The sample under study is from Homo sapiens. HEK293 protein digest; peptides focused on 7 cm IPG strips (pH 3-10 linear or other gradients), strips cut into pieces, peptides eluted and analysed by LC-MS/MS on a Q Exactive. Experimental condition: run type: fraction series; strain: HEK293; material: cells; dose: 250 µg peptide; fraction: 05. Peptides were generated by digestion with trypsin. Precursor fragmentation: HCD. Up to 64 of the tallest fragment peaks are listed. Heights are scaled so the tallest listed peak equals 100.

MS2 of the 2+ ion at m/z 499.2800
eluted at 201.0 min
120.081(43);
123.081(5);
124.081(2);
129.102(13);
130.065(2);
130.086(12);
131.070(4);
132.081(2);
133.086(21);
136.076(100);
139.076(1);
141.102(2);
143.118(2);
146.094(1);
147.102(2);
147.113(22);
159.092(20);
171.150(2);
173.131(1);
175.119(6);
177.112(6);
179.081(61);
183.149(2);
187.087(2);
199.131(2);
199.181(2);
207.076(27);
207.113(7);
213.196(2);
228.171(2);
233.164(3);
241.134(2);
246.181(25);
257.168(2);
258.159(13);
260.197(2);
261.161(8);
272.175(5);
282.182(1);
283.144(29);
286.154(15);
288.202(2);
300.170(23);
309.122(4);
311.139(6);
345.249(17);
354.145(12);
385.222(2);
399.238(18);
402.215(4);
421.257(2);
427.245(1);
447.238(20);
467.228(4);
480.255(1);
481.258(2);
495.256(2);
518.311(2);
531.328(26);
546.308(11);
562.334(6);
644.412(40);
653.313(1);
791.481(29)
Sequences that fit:
  (carb)-YFLWVVK, strong
Elemental formula: C52H72N10O10; Calculated mass: 996.5433 Da; Precursor mass error: +2.2 ppm; Bond coverage: 6 of 6; Source protein: Growth factor receptor-bound protein 2 (GRB2, P62993); Residues: 118-124; Stretches of unproven order: none
Assigned peaks:
147.113: y1
246.181: y2
345.249: y3
531.328: y4
644.412: y5
791.481: y6
207.076: b1
354.145: b2
467.228: b3
653.313: b4
129.102: y1-H2O
130.086: y1-NH3
228.171: y2-H2O
179.081: a1
233.164: internal FL-CO
258.159: internal WV-CO
261.161: internal FL
272.175: internal LW-CO
286.154: internal WV
300.170: internal LW
385.222: internal WVV
399.238: internal LWV
447.238: internal FLW
546.308: internal FLWV
120.081: immonium F
136.076: immonium Y
159.092: immonium W